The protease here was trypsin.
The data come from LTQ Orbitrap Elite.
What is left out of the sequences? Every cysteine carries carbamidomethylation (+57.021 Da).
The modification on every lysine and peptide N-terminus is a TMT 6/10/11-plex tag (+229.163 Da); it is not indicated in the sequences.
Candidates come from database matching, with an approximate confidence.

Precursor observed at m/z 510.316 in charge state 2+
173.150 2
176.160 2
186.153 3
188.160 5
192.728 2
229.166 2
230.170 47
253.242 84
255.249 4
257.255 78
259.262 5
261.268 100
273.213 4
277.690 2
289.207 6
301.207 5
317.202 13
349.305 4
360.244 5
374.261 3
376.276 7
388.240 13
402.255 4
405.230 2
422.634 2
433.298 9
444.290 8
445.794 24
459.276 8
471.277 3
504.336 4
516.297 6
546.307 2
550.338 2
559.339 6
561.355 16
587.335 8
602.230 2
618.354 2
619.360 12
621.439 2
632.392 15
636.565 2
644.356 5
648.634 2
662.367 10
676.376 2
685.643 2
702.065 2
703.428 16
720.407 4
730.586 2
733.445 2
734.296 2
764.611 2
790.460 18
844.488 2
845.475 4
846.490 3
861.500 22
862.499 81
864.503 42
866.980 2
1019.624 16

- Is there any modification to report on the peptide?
  No.

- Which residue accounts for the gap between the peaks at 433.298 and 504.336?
  The step is 71.038; alanine (A) has residue mass 71.037 and matches it.

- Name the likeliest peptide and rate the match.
  SAAGAGK, firm, 99%

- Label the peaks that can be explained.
  230.170 (tag ion); 289.207 (a1); 317.202 (b1); 360.244 (a2); 376.276 (y1); 388.240 (b2); 433.298 (y2); 459.276 (b3); 504.336 (y3); 516.297 (b4); 559.339 (a5); 561.355 (y4); 587.335 (b5); 632.392 (y5); 644.356 (b6); 703.428 (y6); 1019.624 (parent)

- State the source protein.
  Dynein heavy chain, axonemal (MGAL_10B022464, A0A8B6CV28), residues 1123 to 1129; number of other genes with the same peptide: 1.

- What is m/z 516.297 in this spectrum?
  Identity of m/z 516.297: b4 - the first 4 residues (SAAG), charge 1+.